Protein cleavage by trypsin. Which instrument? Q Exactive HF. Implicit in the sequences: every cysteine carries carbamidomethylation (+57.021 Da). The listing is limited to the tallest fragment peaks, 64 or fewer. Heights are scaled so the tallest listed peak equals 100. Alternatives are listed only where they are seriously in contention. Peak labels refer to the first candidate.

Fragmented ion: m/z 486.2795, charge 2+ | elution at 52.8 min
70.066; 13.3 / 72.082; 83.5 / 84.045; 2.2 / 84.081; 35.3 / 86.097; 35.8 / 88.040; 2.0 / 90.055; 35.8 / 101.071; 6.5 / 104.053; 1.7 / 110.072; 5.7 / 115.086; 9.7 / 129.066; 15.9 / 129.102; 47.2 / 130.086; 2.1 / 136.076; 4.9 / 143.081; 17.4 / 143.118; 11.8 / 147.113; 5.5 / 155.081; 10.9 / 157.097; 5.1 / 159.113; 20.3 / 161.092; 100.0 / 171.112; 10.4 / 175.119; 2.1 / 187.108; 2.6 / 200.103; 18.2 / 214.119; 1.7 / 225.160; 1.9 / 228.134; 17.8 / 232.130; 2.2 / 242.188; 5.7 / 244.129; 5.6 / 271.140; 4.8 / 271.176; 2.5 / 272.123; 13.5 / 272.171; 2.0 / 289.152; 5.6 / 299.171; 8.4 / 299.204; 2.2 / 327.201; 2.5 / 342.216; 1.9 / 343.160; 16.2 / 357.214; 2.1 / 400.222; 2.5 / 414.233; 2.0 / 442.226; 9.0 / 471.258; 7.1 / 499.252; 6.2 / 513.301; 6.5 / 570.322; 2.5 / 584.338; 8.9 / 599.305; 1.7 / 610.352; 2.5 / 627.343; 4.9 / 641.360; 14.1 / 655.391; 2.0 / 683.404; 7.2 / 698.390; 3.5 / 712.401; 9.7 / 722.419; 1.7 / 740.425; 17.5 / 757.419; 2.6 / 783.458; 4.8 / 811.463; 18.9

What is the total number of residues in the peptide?
Residue count: 11.

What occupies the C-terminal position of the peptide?
A (alanine).

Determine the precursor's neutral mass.
The neutral mass is 970.544 Da, from (m/z − 1.00728) × 2.

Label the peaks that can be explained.
90.055  y1 +A
161.092  y2 +A
232.130  y3 +A
289.152  y4 +G
242.188  b2 +LK
357.214  b3 +D
414.233  b4 +G
513.301  b5 +V
584.338  b6 +A
683.404  b7 +V
740.425  b8 +G
811.463  b9 +A
143.081  y2-H2O
214.119  y3-H2O
271.140  y4-H2O
225.160  b2-NH3
722.419  b8-H2O
101.071  int(GA-CO)
129.066  int(GA)
129.102  int(GV-CO)
143.118  int(VA-CO)
157.097  int(GV)
171.112  int(VA)
200.103  int(GAA)
228.134  int(GVA)
244.129  int(KD)
272.123  int(DGV)
299.171  int(AVGA)
327.201  int(GVAV)
343.160  int(DGVA)
72.082  immonium V
84.081  immonium K-NH3
86.097  immonium L/I
88.040  immonium D

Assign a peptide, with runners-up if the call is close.
LKDGVAVGAAA, 98%

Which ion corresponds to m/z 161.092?
What appears at m/z 161.092 is y2, namely the last 2 residues (AA), charge 1+.